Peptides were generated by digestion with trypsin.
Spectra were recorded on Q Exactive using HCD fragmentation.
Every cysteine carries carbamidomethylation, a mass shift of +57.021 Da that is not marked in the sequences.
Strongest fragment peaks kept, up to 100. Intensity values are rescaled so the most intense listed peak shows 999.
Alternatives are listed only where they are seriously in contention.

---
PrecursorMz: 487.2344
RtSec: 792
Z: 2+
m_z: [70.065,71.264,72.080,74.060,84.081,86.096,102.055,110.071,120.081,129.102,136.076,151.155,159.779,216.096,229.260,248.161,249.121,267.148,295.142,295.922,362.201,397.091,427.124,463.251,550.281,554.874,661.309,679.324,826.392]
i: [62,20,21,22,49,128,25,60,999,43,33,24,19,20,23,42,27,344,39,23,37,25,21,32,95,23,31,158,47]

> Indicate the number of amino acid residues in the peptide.
8 amino acid residues.

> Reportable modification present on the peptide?
Nope.

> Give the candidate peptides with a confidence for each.
FFESTNTK (prob. 0.99)

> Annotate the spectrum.
imm(T) 74.060 | imm(K-NH3) 84.081 | imm(E) 102.055 | imm(F) 120.081 | y1-H2O 129.102 | internal TN 216.096 | y2 248.161 | a2 267.148 | b2 295.142 | y3 362.201 | y4 463.251 | y5 550.281 | y6-H2O 661.309 | y6 679.324 | y7 826.392